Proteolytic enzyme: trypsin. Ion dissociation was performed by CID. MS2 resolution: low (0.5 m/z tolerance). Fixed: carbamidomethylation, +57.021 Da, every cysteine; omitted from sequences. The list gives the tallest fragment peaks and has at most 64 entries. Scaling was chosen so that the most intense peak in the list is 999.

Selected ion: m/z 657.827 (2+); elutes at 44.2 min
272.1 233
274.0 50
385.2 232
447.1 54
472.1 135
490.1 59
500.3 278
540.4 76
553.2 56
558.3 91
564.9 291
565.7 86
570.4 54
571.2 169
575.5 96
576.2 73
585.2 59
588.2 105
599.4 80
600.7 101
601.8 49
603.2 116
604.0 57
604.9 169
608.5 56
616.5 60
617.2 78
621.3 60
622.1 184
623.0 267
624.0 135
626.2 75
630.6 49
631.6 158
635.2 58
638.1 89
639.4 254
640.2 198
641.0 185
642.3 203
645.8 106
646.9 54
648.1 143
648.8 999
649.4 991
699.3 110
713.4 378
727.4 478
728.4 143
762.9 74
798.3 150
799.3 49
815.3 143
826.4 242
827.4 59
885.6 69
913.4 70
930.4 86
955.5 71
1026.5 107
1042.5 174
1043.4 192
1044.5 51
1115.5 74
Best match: QACEVAGVDIPR [very high, 99%]
Formula: C54H91N17O19S
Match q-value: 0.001
Precursor neutral mass: 1313.639 Da
Cleavage: one end was not made by the enzyme
Order taken from the database: Q1-A2, A6-G7, P11-R12
Explained peaks:
y2 +PR	272.1
y3 +I	385.2
y4 +D	500.3
y5 +V	599.4
y7 +AG	727.4
y8 +V	826.4
y9 +E	955.5
y10 +C	1115.5
y10++	558.3
b5	588.2
b8 +AGV	815.3
b9 +D	930.4
b10 +I	1043.4
b4-NH3	472.1
b5-NH3	571.2
b6-NH3	642.3
b7-NH3	699.3
b8-NH3	798.3
b9-NH3	913.4
b10-NH3	1026.5
precursor-H2O++	648.8
y7 isotope	728.4
b8-NH3 isotope	799.3
y8 isotope	827.4
b10 isotope	1044.5